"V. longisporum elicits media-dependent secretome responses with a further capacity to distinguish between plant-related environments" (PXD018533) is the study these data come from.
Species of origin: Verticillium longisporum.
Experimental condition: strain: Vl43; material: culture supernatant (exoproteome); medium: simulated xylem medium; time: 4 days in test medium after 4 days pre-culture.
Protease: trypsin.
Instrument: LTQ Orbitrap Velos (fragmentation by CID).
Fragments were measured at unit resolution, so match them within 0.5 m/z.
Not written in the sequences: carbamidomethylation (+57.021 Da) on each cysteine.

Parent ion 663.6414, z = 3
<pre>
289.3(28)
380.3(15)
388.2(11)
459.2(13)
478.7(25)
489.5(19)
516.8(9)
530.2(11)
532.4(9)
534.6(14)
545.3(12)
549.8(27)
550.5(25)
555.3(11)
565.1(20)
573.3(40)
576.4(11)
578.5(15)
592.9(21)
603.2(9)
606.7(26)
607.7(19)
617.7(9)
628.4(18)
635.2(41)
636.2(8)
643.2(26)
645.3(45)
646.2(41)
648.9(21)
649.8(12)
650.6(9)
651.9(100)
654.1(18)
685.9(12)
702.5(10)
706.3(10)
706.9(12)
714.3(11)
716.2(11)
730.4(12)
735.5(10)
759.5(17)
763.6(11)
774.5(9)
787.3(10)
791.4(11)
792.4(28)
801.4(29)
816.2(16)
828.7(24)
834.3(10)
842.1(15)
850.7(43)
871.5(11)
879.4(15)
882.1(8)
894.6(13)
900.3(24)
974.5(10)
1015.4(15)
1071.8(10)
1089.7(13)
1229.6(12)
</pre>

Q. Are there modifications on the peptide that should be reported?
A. Negative.

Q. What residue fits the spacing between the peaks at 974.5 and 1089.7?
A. The gap amounts to 115.2; the matching residue is aspartate (D) at residue mass 115.0.

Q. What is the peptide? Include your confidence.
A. WEDVADALDGTGWNAVGGR [confident, 99%]

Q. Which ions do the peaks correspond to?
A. y3 at 289.3; y7++ at 380.3; y4 at 388.2; y5 or y9++ at 459.2; b4 at 530.2; y11++ at 545.3; y6-H2O at 555.3; y6 at 573.3; b6 at 716.2; y15++ at 730.4; y7 at 759.5; b7 at 787.3; b15++ at 801.4; y8 at 816.2; b16-H2O++ at 842.1; b16++ at 850.7; b17++ at 879.4; b8 at 900.3; y10 at 974.5; b9 at 1015.4; y11 at 1089.7